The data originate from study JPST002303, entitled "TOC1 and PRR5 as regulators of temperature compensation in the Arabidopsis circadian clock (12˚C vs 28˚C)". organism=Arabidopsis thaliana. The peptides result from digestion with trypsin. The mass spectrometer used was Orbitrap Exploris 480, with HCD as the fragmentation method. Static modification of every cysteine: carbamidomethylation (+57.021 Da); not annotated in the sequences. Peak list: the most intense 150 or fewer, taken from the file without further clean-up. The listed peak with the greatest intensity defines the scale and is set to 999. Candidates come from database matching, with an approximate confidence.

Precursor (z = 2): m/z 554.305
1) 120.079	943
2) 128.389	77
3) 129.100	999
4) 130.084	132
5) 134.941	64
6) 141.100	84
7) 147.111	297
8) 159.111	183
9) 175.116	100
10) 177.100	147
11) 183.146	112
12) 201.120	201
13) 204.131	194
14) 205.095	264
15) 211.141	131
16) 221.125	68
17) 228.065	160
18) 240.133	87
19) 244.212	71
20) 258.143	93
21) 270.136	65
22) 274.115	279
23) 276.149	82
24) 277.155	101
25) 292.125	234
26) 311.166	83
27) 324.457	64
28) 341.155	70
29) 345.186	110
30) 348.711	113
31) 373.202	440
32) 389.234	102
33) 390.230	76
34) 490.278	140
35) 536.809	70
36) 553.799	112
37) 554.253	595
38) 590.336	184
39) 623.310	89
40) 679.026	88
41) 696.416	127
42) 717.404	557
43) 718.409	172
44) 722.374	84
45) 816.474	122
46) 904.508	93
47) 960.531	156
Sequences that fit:
1. FGSVGAVTLEK [0.99]
Elemental formula: C50H82N12O16; Calculated monoisotopic mass: 1106.5972 Da; Share of listed intensity explained: 56%; Backbone bonds with an ion: 8 of 10; Residues whose order the peaks leave open: G5-V7
Peak annotations: immonium F 120.08 | y1-H2O 129.10 | y1-NH3 130.08 | y1 147.11 | a2 177.10 | internal-VT 201.12 | b2 205.10 | y2-H2O 258.14 | b3-H2O 274.12 | y2 276.15 | b3 292.13 | y3 389.23 | y4 490.28 | y7 717.40 | y7+i 718.41 | y8 816.47 | y10 960.53
Further peaks fit a co-eluting peptide: DLKEHVIKPIIPEK (3+, m/z 553.66): y3 373.20 | b5 623.31 | y6 696.42 | b6 722.37